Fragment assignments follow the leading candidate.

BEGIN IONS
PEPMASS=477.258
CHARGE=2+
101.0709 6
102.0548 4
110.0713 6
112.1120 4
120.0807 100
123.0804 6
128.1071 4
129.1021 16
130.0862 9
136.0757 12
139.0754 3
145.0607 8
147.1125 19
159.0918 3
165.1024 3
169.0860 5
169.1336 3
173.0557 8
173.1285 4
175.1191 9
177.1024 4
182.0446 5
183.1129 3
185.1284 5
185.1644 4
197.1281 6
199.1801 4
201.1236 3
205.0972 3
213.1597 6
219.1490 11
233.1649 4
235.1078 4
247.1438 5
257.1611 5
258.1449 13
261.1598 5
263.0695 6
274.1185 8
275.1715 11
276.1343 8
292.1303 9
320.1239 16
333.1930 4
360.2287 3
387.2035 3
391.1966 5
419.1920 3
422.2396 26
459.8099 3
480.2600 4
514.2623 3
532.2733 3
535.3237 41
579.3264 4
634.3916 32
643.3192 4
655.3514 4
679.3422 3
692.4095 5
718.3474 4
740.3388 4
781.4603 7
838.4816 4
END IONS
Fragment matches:
* 147.11 = y(1) +K
* 275.17 = y(2) +Q
* 422.24 = y(3) +F
* 261.16 = y(4)^2+ +V
* 634.39 = y(5) +I
* 781.46 = y(6) +F
* 838.48 = y(7) +G
* 173.06 = b(2) +DG
* 320.12 = b(3) +F
* 532.27 = b(5) +IV
* 679.34 = b(6) +F
* 129.10 = y(1)-H2O
* 130.09 = y(1)-NH3
* 257.16 = y(2)-H2O
* 258.14 = y(2)-NH3
* 514.26 = b(5)-H2O
* 145.06 = a(2)
* 292.13 = a(3)
* 177.10 = internal GF-CO
* 185.16 = internal IV-CO
* 205.10 = internal GF
* 213.16 = internal IV
* 219.15 = internal VF-CO
* 247.14 = internal VF
* 276.13 = internal FQ
* 360.23 = internal FIV
* 101.07 = Q immonium
* 120.08 = F immonium
ID: DGFIVFQK
ID confidence: secure, 99%
Monoisotopic mass: 952.5018 Da
Bonds covered: 7 of 7
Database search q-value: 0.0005

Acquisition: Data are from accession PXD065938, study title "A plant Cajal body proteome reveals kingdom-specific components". Sample from Nicotiana benthamiana. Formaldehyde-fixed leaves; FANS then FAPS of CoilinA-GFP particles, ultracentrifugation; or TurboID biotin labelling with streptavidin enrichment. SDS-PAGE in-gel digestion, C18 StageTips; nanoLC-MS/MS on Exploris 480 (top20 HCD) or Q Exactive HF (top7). Conditions of this sample: material: leaf nuclear fractions and isolated Cajal bodies; extract: fluorescence-activated sorted nuclei and particles, crosslink reversed; method: label-free, Orbitrap Exploris 480, top20 HCD; pooled peak list. Digestion protease: trypsin. Where isotope peaks gave a fragment's charge, it was converted to its singly charged m/z.